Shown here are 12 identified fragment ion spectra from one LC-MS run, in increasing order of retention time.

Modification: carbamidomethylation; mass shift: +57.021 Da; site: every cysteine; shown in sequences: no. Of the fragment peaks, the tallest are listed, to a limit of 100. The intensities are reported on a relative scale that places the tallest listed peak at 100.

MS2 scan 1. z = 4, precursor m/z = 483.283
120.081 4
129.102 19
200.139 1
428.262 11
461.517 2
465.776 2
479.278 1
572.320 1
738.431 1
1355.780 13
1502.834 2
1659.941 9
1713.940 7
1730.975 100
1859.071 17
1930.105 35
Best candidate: AKAKTRSSRAGLQFPVGR (prob. 90%)
Theoretical neutral mass: 1929.1021 Da
Intensity explained: 88%
Backbone bonds with an ion: 5 of 17
Fragment ions: 428.262 [y4], 1659.941 [y15], 1730.975 [y16], 1859.071 [y17], 200.139 [b2], 1355.780 [b13], 1502.834 [b14], 1713.940 [y16-NH3], 1930.105 [parent], 120.081 [imm F]

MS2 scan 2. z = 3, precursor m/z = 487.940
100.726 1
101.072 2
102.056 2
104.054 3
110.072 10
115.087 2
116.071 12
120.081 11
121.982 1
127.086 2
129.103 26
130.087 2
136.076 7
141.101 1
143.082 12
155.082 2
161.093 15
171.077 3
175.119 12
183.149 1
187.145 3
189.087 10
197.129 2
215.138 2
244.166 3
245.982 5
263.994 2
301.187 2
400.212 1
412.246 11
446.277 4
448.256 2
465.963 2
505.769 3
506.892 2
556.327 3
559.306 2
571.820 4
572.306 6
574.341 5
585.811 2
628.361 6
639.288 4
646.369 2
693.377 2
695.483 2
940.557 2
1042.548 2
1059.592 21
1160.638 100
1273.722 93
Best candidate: STITSREIQTAVR (prob. 95%)
Theoretical neutral mass: 1460.7947 Da
Intensity explained: 68%
Backbone bonds with an ion: 7 of 12
Fragment ions: 175.119 [y1], 446.277 [y4], 574.341 [y5], 1059.592 [y9], 1160.638 [y10], 1273.722 [y11], 189.087 [b2], 559.306 [b10 2+], 556.327 [y5-H2O], 571.820 [y10-H2O 2+], 572.306 [y10-NH3 2+], 628.361 [y11-H2O 2+], 171.077 [b2-H2O], 585.811 [b11-H2O 2+], 161.093 [a2], 187.145 [internal-TI-CO], 197.129 [internal-TI-H2O], 215.138 [internal-TI], 101.072 [imm Q], 102.056 [imm E]

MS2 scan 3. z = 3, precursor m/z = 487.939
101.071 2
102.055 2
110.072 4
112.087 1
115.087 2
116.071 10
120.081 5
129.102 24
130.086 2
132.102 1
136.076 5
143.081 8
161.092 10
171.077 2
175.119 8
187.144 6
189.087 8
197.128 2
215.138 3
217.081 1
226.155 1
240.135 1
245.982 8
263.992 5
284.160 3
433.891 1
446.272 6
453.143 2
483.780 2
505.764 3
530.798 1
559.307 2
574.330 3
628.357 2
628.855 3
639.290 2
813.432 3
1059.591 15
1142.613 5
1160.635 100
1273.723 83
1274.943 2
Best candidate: STITSREIQTAVR (prob. 98%)
Theoretical neutral mass: 1460.7947 Da
Intensity explained: 72%
Backbone bonds with an ion: 6 of 12
Fragment ions: 175.119 [y1], 446.272 [y4], 574.330 [y5], 1059.591 [y9], 1160.635 [y10], 1273.723 [y11], 189.087 [b2], 628.357 [y11-H2O 2+], 628.855 [y11-NH3 2+], 171.077 [b2-H2O], 284.160 [b3-H2O], 161.092 [a2], 187.144 [internal-TI-CO], 197.128 [internal-TI-H2O], 215.138 [internal-TI], 101.071 [imm Q], 102.055 [imm E], 112.087 [imm R-NH3]

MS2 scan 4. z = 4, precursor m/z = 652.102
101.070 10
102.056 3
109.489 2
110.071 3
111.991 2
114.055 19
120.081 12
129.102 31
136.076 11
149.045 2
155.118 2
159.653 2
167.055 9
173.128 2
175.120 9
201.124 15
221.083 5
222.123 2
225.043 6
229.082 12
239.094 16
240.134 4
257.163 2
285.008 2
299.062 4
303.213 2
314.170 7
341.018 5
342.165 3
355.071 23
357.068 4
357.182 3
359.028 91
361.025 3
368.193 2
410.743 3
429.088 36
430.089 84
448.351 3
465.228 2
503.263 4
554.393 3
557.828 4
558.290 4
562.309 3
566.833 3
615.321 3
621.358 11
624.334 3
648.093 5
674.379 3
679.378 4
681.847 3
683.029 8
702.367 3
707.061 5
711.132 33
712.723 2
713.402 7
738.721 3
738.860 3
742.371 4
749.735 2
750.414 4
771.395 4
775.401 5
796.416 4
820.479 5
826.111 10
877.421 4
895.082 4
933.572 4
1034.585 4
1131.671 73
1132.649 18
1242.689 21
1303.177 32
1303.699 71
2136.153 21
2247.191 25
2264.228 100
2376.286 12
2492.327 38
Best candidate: (+42.01)-ADIQTERAYQKQPTIFQNKKR (prob. 90%)
Theoretical neutral mass: 2604.3772 Da
Intensity explained: 39%
Backbone bonds with an ion: 9 of 20
From protein: Small ribosomal subunit protein uS17 (Rps11, P62281)
Location: 2-22
Organism: Mus musculus
Fragment ions: 175.120 [y1], 303.213 [y2], 820.479 [y6], 410.743 [y6 2+], 933.572 [y7], 1131.671 [y9], 2136.153 [y17], 712.723 [y17 3+], 2264.228 [y18], 2492.327 [y20], 114.055 [b1], 229.082 [b2], 342.165 [b3], 558.290 [b14 3+], 557.828 [y9-NH3 2+], 1242.689 [y10-NH3], 621.358 [y10-H2O 2+], 2247.191 [y18-NH3], 314.170 [a3], 503.263 [internal-IFQN], 101.070 [imm Q], 102.056 [imm E], 120.081 [imm F], 136.076 [imm Y]

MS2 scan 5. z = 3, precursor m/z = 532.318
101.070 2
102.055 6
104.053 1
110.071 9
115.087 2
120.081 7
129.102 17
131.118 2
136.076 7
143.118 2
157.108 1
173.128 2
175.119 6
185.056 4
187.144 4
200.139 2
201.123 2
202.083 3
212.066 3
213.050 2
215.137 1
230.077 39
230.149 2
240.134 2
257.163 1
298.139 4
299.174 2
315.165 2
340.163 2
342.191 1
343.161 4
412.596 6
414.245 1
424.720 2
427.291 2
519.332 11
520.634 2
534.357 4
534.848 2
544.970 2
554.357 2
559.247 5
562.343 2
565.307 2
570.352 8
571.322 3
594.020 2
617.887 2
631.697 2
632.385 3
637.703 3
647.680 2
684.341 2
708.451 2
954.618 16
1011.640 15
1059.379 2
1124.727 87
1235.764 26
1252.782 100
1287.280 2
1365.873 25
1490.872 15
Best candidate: DNIQGITKPAIRRL (prob. 90%)
Theoretical neutral mass: 1593.9315 Da
Intensity explained: 66%
Backbone bonds with an ion: 6 of 13
From protein: Histone H4 (H4c1, P62806)
Location: 25-38
Organism: Mus musculus
Fragment ions: 427.291 [y7 2+], 954.618 [y8], 534.357 [y9 2+], 1124.727 [y10], 1252.782 [y11], 1365.873 [y12], 230.077 [b2], 343.161 [b3], 708.451 [y6-NH3], 554.357 [y10-NH3 2+], 1235.764 [y11-NH3], 617.887 [y11-H2O 2+], 212.066 [b2-H2O], 213.050 [b2-NH3], 202.083 [a2], 315.165 [a3], 187.144 [internal-IT-CO], 215.137 [internal-IT], 230.149 [internal-TK], 299.174 [internal-IQG], 101.070 [imm Q]

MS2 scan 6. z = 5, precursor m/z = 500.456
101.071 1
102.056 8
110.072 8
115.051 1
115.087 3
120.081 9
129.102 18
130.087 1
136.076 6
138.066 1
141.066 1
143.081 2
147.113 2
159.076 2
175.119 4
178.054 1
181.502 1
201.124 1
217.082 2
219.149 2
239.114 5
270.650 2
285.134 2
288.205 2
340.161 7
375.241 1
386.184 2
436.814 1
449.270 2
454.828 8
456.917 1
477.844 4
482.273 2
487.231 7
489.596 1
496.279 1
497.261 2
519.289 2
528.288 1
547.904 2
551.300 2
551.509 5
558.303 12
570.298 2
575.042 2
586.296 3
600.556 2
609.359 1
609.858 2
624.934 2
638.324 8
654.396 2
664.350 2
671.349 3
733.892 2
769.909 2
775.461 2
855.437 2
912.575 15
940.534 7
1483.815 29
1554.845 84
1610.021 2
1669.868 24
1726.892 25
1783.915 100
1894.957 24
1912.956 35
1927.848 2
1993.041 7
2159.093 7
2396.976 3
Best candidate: TTHFVEGGDAGNREDQINRLIR (prob. 99%)
Theoretical neutral mass: 2497.2422 Da
Intensity explained: 78%
Backbone bonds with an ion: 11 of 21
From protein: Large ribosomal subunit protein uL30 (Rpl7, P14148)
Location: 246-267
Organism: Mus musculus
Fragment ions: 175.119 [y1], 288.205 [y2], 912.575 [y7], 1483.815 [y12], 1554.845 [y13], 1669.868 [y14], 1726.892 [y15], 1783.915 [y16], 1912.956 [y17], 638.324 [y17 3+], 671.349 [y18 3+], 2159.093 [y19], 340.161 [b3], 487.231 [b4], 586.296 [b5], 733.892 [y12-NH3 2+], 855.437 [y15-NH3 2+], 1894.957 [y17-H2O], 558.303 [a5], 115.051 [internal-GG], 239.114 [internal-TH], 285.134 [internal-HF], 386.184 [internal-THF], 101.071 [imm Q], 102.056 [imm E], 110.072 [imm H], 120.081 [imm F]

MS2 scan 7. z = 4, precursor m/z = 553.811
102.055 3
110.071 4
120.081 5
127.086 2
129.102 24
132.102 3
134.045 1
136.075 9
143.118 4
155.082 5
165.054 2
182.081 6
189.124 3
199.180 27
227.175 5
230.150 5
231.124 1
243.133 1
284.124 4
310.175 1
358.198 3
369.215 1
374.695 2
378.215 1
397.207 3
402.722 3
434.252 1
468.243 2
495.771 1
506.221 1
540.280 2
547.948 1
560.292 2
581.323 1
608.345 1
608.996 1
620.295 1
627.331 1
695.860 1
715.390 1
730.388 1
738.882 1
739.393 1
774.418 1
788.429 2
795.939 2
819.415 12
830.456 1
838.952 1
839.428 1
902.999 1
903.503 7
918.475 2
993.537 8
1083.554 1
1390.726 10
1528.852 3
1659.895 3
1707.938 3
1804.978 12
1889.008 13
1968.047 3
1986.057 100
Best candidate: LLPGELAKHAVSEGTKAVTKY (prob. 90%)
Theoretical neutral mass: 2211.2263 Da
Intensity explained: 64%
Backbone bonds with an ion: 9 of 20
Fragment ions: 182.081 [y1], 310.175 [y2], 581.323 [y5], 434.252 [y8 2+], 1083.554 [y10], 627.331 [y12 2+], 1390.726 [y13], 695.860 [y13 2+], 1889.008 [y18], 1986.057 [y19], 993.537 [y19 2+], 227.175 [b2], 1968.047 [y19-H2O], 199.180 [a2], 127.086 [internal-PG-CO], 155.082 [internal-PG], 230.150 [internal-TK], 243.133 [internal-EL], 284.124 [internal-PGE], 397.207 [internal-LPGE], 468.243 [internal-PGELA], 102.055 [imm E], 110.071 [imm H], 136.075 [imm Y]

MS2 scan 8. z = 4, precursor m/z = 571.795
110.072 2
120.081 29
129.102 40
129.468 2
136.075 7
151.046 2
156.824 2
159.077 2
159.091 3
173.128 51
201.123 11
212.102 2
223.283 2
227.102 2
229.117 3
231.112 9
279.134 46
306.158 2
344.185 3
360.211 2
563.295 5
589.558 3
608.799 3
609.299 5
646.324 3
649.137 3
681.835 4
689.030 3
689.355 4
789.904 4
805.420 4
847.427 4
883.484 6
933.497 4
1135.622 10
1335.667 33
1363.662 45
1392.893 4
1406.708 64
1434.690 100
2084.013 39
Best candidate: SLFDKDGDGTITTKELGTVMR (prob. 90%)
Theoretical neutral mass: 2283.1417 Da
Intensity explained: 28%
Backbone bonds with an ion: 8 of 20
Fragment ions: 306.158 [y2], 563.295 [y5], 805.420 [y7], 1135.622 [y10], 789.904 [y15 2+], 847.427 [y16 2+], 646.324 [y18 3+], 2084.013 [y19], 201.123 [b2], 173.128 [a2], 120.081 [imm F]

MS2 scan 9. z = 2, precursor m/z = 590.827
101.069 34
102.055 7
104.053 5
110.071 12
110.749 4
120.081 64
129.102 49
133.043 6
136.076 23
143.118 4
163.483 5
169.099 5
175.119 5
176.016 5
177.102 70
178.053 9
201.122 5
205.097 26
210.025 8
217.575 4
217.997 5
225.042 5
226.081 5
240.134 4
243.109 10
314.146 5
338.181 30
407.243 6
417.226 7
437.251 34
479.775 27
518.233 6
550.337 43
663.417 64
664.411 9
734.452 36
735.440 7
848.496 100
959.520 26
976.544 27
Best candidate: GFQNALIVRY (prob. 99%)
Theoretical neutral mass: 1179.6400 Da
Intensity explained: 74%
Backbone bonds with an ion: 7 of 9
Fragment ions: 338.181 [y2], 437.251 [y3], 550.337 [y4], 663.417 [y5], 734.452 [y6], 848.496 [y7], 976.544 [y8], 205.097 [b2], 518.233 [b5], 959.520 [y8-NH3], 177.102 [a2], 243.109 [internal-QN], 314.146 [internal-QNA], 101.069 [imm Q], 120.081 [imm F], 136.076 [imm Y]

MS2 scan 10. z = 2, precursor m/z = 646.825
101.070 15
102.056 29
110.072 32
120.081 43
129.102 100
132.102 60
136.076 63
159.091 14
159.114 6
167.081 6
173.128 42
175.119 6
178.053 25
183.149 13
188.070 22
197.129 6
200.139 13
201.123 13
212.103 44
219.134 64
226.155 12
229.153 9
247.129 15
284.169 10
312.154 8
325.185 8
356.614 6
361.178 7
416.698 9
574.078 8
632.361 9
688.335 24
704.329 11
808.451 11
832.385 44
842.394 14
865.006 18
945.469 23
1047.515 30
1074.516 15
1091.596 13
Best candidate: KADLEM(+15.99)QIESL (prob. 95%)
Theoretical neutral mass: 1291.6330 Da
Intensity explained: 32%
Backbone bonds with an ion: 6 of 10
From protein: Keratin, type I cytoskeletal 10 (KRT10, P13645)
Location: 266-276
Organism: Homo sapiens
Fragment ions: 132.102 [y1], 219.134 [y2], 200.139 [b2], 704.329 [b6], 832.385 [b7], 416.698 [b7 2+], 945.469 [b8], 1074.516 [b9], 201.123 [y2-H2O], 101.070 [imm Q], 102.056 [imm E]

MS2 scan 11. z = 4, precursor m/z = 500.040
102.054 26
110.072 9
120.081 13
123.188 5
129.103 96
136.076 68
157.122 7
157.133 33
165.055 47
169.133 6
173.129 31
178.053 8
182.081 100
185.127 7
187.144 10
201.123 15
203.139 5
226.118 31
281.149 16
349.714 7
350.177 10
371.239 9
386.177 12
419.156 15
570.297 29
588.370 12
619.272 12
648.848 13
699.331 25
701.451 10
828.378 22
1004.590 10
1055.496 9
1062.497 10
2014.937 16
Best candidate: AIRNDEELNKLLGKVTIA (prob. 90%)
Theoretical neutral mass: 1996.1317 Da
Intensity explained: 28%
Backbone bonds with an ion: 8 of 17
Fragment ions: 203.139 [y2], 588.370 [y6], 701.451 [y7], 185.127 [b2], 570.297 [b5], 699.331 [b6], 350.177 [b6 2+], 828.378 [b7], 1055.496 [b9], 648.848 [b11 2+], 157.133 [a2], 386.177 [internal-RND], 102.054 [imm E]

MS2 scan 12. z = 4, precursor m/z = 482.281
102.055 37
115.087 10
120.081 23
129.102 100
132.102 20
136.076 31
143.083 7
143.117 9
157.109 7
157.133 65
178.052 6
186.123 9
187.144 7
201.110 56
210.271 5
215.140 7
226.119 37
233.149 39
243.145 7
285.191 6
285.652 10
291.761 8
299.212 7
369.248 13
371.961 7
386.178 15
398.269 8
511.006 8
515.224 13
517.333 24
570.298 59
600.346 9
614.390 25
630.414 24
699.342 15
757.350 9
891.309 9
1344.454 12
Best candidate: AIRNDEELNKLLGKVTI (prob. 90%)
Theoretical neutral mass: 1925.0946 Da
Intensity explained: 45%
Backbone bonds with an ion: 6 of 16
Fragment ions: 132.102 [y1], 233.149 [y2], 517.333 [y5], 630.414 [y6], 614.390 [y11 2+], 570.298 [b5], 285.652 [b5 2+], 699.342 [b6], 215.140 [y2-H2O], 157.133 [a2], 285.191 [internal-GKV], 386.178 [internal-RND], 102.055 [imm E]

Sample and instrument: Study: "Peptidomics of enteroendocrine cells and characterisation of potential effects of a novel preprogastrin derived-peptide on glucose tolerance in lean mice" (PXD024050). organism=Mus musculus. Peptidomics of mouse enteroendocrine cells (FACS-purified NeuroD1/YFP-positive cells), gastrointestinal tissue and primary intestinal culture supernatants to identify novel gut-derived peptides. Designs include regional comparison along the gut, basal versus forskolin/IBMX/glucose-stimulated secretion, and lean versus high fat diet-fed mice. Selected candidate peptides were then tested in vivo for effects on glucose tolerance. No protease was used to prepare these peptides. These spectra were measured on Q Exactive.